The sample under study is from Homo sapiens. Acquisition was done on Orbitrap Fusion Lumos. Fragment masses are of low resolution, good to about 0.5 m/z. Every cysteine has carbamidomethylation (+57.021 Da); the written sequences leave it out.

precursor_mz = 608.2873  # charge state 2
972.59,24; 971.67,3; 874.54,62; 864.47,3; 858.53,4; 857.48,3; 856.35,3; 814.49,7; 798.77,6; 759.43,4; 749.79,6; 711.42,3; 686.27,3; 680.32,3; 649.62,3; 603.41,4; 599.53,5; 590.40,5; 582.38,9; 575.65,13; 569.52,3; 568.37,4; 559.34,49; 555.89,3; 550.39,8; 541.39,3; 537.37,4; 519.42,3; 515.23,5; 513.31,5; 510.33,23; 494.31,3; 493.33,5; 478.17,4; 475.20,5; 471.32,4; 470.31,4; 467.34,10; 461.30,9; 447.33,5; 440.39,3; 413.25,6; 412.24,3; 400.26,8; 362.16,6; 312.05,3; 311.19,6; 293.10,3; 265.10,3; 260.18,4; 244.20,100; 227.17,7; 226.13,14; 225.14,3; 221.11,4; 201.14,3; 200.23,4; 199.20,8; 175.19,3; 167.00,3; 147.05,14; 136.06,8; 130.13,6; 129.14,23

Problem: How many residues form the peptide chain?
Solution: It has 10 residues.

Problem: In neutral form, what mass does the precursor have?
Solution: First m/z − 1.00728, then × 2: 1214.560 Da.

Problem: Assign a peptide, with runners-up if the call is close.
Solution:
1. YES(+79.97)LKGVDPK, probability 99%

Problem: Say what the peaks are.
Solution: 129.14 -> y1-H2O, 147.05 -> y1, 226.13 -> y2-H2O, 244.20 -> y2, 265.10 -> a2, 293.10 -> b2, 362.16 -> b3-H3PO4, 475.20 -> b4-H3PO4, 515.23 -> y5, 559.34 -> p-H3PO4(2+), 603.41 -> b5-H3PO4, 759.43 -> b7-H3PO4, 874.54 -> b8-H3PO4, 971.67 -> b9-H3PO4, 972.59 -> b8